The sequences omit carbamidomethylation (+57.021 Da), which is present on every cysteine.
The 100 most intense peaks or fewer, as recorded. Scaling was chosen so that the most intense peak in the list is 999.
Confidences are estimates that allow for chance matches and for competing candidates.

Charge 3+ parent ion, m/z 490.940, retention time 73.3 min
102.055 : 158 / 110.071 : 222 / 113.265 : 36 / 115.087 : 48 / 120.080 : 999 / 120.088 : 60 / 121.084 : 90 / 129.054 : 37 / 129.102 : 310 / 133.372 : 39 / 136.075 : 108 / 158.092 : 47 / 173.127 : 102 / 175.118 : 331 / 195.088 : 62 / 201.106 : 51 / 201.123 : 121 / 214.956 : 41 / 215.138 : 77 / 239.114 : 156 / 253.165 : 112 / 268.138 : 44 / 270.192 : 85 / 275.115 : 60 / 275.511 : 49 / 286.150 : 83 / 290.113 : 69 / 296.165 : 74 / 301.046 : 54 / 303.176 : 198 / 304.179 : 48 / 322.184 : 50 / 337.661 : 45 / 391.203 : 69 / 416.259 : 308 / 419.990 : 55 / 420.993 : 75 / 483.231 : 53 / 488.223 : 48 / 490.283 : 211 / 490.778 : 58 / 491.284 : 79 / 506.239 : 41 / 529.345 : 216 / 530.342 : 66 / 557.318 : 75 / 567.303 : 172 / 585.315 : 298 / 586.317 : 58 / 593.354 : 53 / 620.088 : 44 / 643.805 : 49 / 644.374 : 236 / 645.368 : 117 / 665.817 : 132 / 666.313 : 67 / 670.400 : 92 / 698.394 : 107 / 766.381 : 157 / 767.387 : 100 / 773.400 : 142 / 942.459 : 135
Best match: IRPMSLEDLLQR 0.99
Mods: none | Chemical formula: C63H111N19O19S | Share of listed intensity explained: 39% | Bonds covered: 8 of 11 | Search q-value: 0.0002 | Protein match: Putative polysaccharide biosynthesis protein EpsC (epsC, A0A0K2GFY8) | Protein positions: 272-283 | Precursor neutral mass: 1469.798 Da
Explained peaks: 175.12: y1 | 416.26: y3 | 585.32: b5 | 644.37: y5 | 529.35: y4 | 303.18: y2 | 567.30: b5-H2O | 102.06: immonium E | 773.40: y6 | 942.46: b8 | 253.17: b2-NH3 | 698.39: b6 | 670.40: a6 | 270.19: b2 | 286.15: y2-NH3 | 557.32: a5 | 586.32: b5 isotope | 304.18: y2 isotope | 158.09: y1-NH3

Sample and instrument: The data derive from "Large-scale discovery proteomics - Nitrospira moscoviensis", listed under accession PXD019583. Origin (species): Nitrospira moscoviensis. The sample: run type: fraction series; strain: M-1; genome: NZ_CP011801.1; material: cells; medium: NOB mineral salts medium with nitrite; setting: membrane bioreactor, steady state; extract: soluble protein fraction, high pH reversed-phase fractionated; fraction: high pH fraction 7. Enzymatic digestion was performed using trypsin. The experiment used Q Exactive as its mass spectrometer.